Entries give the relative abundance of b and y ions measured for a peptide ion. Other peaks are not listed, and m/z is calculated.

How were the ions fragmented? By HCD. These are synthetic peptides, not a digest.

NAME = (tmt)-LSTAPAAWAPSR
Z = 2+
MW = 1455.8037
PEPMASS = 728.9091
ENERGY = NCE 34
# Product m/z	RelativeIntensity	assignment
175.119	50	y1
262.151	3	y2
343.254	69	b1
359.204	45	y3
430.241	17	y4
430.286	40	b2
531.334	59	b3
602.371	100	b4
616.320	16	y5
687.357	14	y6
699.424	7	b5
758.394	8	y7
770.461	49	b6
841.498	88	b7
855.447	77	y8
926.484	31	y9
1027.532	45	y10
1098.615	18	b9
1114.564	87	y11
END

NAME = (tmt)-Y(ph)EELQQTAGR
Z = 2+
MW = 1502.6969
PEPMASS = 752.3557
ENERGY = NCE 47
# Product m/z	RelativeIntensity	assignment
175.119	79	y1
232.140	18	y2
303.178	18	y3
404.225	14	y4
473.200	40	b1
532.284	8	y5
602.242	40	b2
660.342	7	y6
731.285	100	b3
773.426	14	y7
844.369	35	b4
902.469	9	y8
972.428	21	b5
END

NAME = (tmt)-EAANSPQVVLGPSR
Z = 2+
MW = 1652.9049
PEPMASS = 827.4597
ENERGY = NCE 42
# Product m/z	RelativeIntensity	assignment
175.119	39	y1
262.151	3	y2
359.213	100	b1
416.225	38	y4
430.250	57	b2
501.287	40	b3
529.309	23	y5
615.330	50	b4
628.378	14	y6
702.362	57	b5
727.446	7	y7
799.415	3	b6
855.505	3	y8
927.473	31	b7
952.557	21	y9
1026.542	10	b8
1039.589	8	y10
1125.610	6	b9
1153.632	7	y11
1224.670	6	y12
1295.716	11	b11
1479.800	3	b13
END

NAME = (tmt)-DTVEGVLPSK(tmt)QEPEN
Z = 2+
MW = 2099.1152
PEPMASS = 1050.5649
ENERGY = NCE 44
# Product m/z	RelativeIntensity	assignment
133.061	2	y1
262.103	3	y2
345.197	100	b1
359.156	10	y3
446.245	75	b2
545.313	30	b3
674.356	36	b4
731.377	70	b5
742.940	1	b10++
806.969	1	b11++
830.446	26	b6
943.530	9	b7
1157.600	2	y8
END

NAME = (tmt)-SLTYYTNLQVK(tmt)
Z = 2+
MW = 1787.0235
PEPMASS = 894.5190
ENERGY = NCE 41
# Product m/z	RelativeIntensity	assignment
317.202	100	b1
376.276	86	y1
430.286	55	b2
475.344	50	y2
531.334	84	b3
603.403	15	y3
694.397	46	b4
716.487	15	y4
830.530	23	y5
857.461	26	b5
958.508	10	b6
1072.551	19	b7
1185.635	11	b8
END

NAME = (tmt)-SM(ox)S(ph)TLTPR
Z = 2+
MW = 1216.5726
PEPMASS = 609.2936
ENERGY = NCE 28
# Product m/z	RelativeIntensity	assignment
175.119	31	y1
272.172	100	y2
373.219	45	y3
845.368	14	b5
946.415	11	b6
END

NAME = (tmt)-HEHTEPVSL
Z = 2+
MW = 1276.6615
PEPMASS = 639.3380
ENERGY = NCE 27
# Product m/z	RelativeIntensity	assignment
219.134	12	y2
318.202	2	y3
367.229	3	b1
367.693	4	b4++
415.255	78	y4
432.214	51	b5++
480.740	52	b6++
496.272	6	b2
530.275	96	b7++
544.298	4	y5
573.791	34	b8++
633.331	13	b3
645.345	2	y6
734.378	12	b4
782.404	2	y7
863.421	100	b5
1059.542	3	b7
END

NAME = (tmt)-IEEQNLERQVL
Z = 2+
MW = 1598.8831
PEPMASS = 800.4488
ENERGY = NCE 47
# Product m/z	RelativeIntensity	assignment
132.102	12	y1
231.170	21	y2
343.254	88	b1
472.297	100	b2
515.330	47	y4
601.339	87	b3
621.338	11	b8++
644.373	17	y5
729.398	84	b4
757.457	7	y6
843.441	94	b5
956.525	17	b6
999.558	13	y8
1085.568	15	b7
1128.601	7	y9
1257.643	12	y10
END

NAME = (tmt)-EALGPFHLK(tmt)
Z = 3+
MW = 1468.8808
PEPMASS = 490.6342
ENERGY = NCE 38
# Product m/z	RelativeIntensity	assignment
313.713	41	y3++
359.213	9	b1
376.276	73	y1
387.247	2	y4++
430.250	24	b2
435.774	3	y5++
464.284	5	y6++
489.360	100	y2
491.271	11	b7++
520.826	2	y7++
543.334	22	b3
547.813	1	b8++
556.345	3	y8++
600.355	90	b4
626.419	25	y3
697.408	6	b5
773.487	7	y4
844.477	36	b6
870.540	1	y5
927.561	2	y6
END